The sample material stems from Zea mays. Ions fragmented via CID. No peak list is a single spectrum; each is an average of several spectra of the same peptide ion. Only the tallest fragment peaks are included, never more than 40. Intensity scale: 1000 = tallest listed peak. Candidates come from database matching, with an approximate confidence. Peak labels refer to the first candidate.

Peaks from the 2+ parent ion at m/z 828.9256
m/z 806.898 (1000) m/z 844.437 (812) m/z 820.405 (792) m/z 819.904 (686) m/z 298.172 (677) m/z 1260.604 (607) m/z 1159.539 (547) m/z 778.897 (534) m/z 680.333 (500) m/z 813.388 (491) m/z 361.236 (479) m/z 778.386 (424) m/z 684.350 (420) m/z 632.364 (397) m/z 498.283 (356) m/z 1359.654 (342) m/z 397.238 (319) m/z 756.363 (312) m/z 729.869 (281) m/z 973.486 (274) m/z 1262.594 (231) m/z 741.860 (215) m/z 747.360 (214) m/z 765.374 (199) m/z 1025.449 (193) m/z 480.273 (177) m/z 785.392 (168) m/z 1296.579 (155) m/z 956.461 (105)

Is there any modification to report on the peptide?
No, none.

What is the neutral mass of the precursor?
Taking the proton mass 1.00728 off the m/z and then multiplying by 2 gives 1655.837 Da.

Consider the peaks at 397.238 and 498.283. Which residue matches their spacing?
Observed 101.045, residue mass 101.048, matched to threonine (T).

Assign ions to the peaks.
b3 (298.172); y3 (361.236); b4 (397.238); b5-H2O (480.273); b5 (498.283); y5 (632.364); y12^2 (680.333); b7 (684.350); y13^2 (729.869); b14-NH3^2 (747.360); y14^2 (778.386); y14^2 13C (778.897); a8 (785.392); b8 (813.388); precursor-H2O^2 (819.904); precursor-NH3^2 (820.405); y7 (844.437); y8-NH3 (956.461); y8 (973.486); b10 (1025.449); y10 (1159.539); y11 (1260.604); b12 (1296.579); y12 (1359.654)

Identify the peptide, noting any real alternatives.
1. TPVVTGEEPDRDTLK [99%]

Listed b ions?
b3, b4, b5, b7, b8, b10 and b12.

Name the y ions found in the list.
y3, y5, y7, y8, y10, y11, y12, y13 and y14.